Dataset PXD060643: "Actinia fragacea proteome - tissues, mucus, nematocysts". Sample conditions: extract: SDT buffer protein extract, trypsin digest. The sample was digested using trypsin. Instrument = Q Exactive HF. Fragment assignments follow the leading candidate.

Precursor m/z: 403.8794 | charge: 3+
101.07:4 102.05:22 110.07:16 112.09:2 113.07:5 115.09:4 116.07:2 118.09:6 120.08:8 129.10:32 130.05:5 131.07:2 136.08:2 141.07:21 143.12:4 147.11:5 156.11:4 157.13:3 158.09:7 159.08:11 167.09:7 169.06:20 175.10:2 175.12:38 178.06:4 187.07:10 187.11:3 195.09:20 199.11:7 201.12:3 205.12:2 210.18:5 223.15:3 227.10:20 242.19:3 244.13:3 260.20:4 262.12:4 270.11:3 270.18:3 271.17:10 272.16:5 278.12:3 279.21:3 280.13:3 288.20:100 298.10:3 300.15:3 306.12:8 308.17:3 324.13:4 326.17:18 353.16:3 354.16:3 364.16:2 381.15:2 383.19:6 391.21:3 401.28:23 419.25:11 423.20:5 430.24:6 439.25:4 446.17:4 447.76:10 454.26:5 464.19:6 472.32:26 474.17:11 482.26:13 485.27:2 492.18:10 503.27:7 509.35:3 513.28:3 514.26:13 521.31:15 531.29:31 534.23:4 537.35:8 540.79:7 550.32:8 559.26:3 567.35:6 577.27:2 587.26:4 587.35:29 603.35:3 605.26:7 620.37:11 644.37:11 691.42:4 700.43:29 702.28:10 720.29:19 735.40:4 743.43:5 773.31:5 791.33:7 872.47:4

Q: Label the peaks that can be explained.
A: y1 = 175.12, y2 = 288.20, y3 = 401.28, y4 = 472.32, y5 = 587.35, y6 = 700.43, y7^2 = 419.25, y8^2 = 447.76, y10^2 = 540.79, b2 = 187.07, y1-NH3 = 158.09, y2-NH3 = 271.17, y9-H2O^2 = 503.27, b2-H2O = 169.06, b3-H2O = 298.10, b5-H2O = 492.18, b6-H2O = 605.26, b7-H2O = 720.29, b8-H2O = 791.33, a1 = 102.05, a2 = 159.08, internal-GH-CO = 167.09, internal-GH = 195.09, internal-LDA = 300.15, internal-EGH-H2O = 306.12, internal-GHL = 308.17, internal-EGH = 324.13, internal-GEGH = 381.15, internal-GHLD = 423.20, imm H = 110.07, imm R-NH3 = 112.09

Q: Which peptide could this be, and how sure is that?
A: EGEGHLDALLR (0.99)

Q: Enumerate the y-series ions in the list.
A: y1, y2, y3, y4, y5, y6, y7, y8 and y10.

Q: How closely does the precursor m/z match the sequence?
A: The calculated m/z equals 403.8789; accordingly, the error equals +1.2 ppm.